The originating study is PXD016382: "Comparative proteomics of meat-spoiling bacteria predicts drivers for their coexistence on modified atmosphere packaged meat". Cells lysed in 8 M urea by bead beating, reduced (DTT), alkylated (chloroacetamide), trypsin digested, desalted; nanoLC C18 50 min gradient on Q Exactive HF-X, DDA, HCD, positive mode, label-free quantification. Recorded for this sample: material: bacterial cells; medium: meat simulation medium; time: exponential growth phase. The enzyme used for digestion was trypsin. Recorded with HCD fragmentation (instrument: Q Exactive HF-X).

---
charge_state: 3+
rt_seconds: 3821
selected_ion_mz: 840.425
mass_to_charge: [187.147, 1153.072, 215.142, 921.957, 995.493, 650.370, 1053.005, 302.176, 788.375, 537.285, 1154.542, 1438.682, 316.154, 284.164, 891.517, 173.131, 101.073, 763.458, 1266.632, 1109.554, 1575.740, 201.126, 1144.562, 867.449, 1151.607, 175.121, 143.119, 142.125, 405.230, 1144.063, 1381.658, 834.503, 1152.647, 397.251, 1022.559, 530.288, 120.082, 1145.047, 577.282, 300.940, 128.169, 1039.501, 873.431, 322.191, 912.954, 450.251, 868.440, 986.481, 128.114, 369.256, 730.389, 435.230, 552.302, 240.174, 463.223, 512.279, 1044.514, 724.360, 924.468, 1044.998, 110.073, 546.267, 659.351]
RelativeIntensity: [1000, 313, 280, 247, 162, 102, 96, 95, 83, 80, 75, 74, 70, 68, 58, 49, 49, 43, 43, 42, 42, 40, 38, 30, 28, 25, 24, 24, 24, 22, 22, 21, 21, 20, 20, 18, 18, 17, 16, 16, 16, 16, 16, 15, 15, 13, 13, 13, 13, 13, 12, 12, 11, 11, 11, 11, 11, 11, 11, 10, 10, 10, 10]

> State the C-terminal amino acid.
Arginine, i.e. R.

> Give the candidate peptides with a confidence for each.
TISLDFPGIHGN(+0.98)DEMGAIISQFR (high, 99%)

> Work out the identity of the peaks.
[(175.121, "y1"), (322.191, "y2"), (450.251, "y3"), (537.285, "y4"), (650.370, "y5"), (763.458, "y6"), (891.517, "y8"), (1022.559, "y9"), (1151.607, "y10"), (1266.632, "y11"), (1381.658, "y12"), (1438.682, "y13"), (1575.740, "y14"), (788.375, "y14 2+"), (873.431, "y16 2+"), (921.957, "y17 2+"), (995.493, "y18 2+"), (1053.005, "y19 2+"), (1109.554, "y20 2+"), (1153.072, "y21 2+"), (215.142, "b2"), (302.176, "b3"), (530.288, "b5"), (912.954, "y17-H2O 2+"), (986.481, "y18-H2O 2+"), (1144.063, "y21-H2O 2+"), (284.164, "b3-H2O"), (397.251, "b4-H2O"), (512.279, "b5-H2O"), (659.351, "b6-H2O"), (187.147, "a2"), (173.131, "internal IS-CO"), (201.126, "internal IS"), (316.154, "internal SLD"), (405.230, "internal PGIH"), (463.223, "internal SLDF"), (577.282, "internal PGIHGN(+0.98)"), (101.073, "imm(Q)"), (110.073, "imm(H)"), (120.082, "imm(F)"), (1144.562, "y21-H2O 2+ isotope")]

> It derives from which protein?
Phosphoglucomutase (KII88_03315, A0AB35FYM2, Leuconostoc gelidum), residues 452 to 474; the same sequence is also encoded elsewhere (other genes: 4).